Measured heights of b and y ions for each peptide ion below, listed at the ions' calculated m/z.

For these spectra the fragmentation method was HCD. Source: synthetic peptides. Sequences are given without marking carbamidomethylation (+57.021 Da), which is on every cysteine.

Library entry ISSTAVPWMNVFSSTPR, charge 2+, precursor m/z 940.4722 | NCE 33
#1 201.123   3 b2
#2 373.219   1 y3
#3 460.240   8 b5
#4 547.283   3 y5
#5 559.309   3 b6
#6 661.322   5 y11(2+)
#7 694.352   5 y6
#8 793.420   2 y7
#9 907.463   6 y8
#10 1038.504   6 y9
#11 1224.583   4 y10
#12 1321.636   100 y11
#13 1420.693   6 b13
#14 1491.741   2 y13

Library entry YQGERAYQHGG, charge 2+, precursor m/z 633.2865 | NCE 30
#1 270.120   66 y3
#2 292.129   19 b2
#3 398.178   5 y4
#4 434.701   3 b7(2+)
#5 487.726   4 y9(2+)
#6 498.730   9 b8(2+)
#7 551.755   18 y10(2+)
#8 561.242   2 y5
#9 567.260   50 b9(2+)
#10 595.771   31 b10(2+)
#11 632.279   2 y6
#12 634.294   5 b5
#13 705.331   9 b6
#14 788.380   4 y7
#15 868.395   19 b7
#16 917.422   2 y8
#17 974.444   34 y9
#18 996.453   100 b8
#19 1102.502   3 y10

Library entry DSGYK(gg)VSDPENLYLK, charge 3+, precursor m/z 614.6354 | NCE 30
#1 147.113   12 y1
#2 203.066   33 b2
#3 260.088   7 b3
#4 260.197   11 y2
#5 333.148   1 b5(2+)
#6 382.682   1 b6(2+)
#7 423.151   7 b4
#8 423.260   14 y3
#9 438.745   100 y7(2+)
#10 496.258   5 y8(2+)
#11 536.344   7 y4
#12 589.309   5 y10(2+)
#13 650.387   24 y5
#14 665.289   17 b5
#15 710.378   16 y11(2+)
#16 764.357   20 b6
#17 779.430   16 y6
#18 791.909   5 y12(2+)
#19 820.420   6 y13(2+)
#20 851.389   4 b7
#21 876.483   81 y7
#22 966.416   7 b8
#23 991.509   15 y8
#24 1078.542   33 y9
#25 1177.610   11 y10

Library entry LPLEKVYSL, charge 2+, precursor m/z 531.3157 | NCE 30
#1 132.102   5 y1
#2 211.144   11 b2
#3 219.134   9 y2
#4 382.197   1 y3
#5 453.271   1 b4
#6 465.768   5 b8(2+)
#7 474.774   100 y8(2+)
#8 609.361   4 y5
#9 680.434   3 b6
#10 738.403   14 y6
#11 843.497   3 b7
#12 851.487   19 y7
#13 930.529   3 b8
#14 948.540   12 y8

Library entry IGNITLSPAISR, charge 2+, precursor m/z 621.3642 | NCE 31
#1 171.113   7 b2
#2 175.119   3 y1
#3 262.151   5 y2
#4 285.156   58 b3
#5 398.240   8 b4
#6 446.272   1 y4
#7 499.287   5 b5
#8 543.325   30 y5
#9 612.372   5 b6
#10 630.357   49 y6
#11 743.441   46 y7
#12 844.489   100 y8
#13 957.573   14 y9
#14 1071.616   3 y10
#15 1128.637   11 y11

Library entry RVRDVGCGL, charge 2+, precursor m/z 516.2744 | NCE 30
#1 132.102   10 y1
#2 189.123   26 y2
#3 256.177   2 b2
#4 264.156   100 b4(2+)
#5 313.690   8 b5(2+)
#6 342.201   8 b6(2+)
#7 349.154   22 y3
#8 406.175   8 y4
#9 412.278   6 b3
#10 422.216   14 b7(2+)
#11 450.727   21 b8(2+)
#12 505.244   63 y5
#13 527.305   73 b4
#14 683.395   3 b6
#15 776.372   3 y7
#16 875.440   11 y8

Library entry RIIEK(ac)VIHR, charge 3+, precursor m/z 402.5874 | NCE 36
#1 156.593   13 y2(2+)
#2 175.119   96 y1
#3 213.135   8 y3(2+)
#4 270.192   19 b2
#5 312.178   67 y2
#6 383.277   27 b3
#7 425.262   100 y3
#8 512.319   87 b4
#9 524.330   57 y4
#10 525.327   3 y8(2+)
#11 682.425   43 b5
#12 694.436   11 y5
#13 781.493   9 b6
#14 823.478   2 y6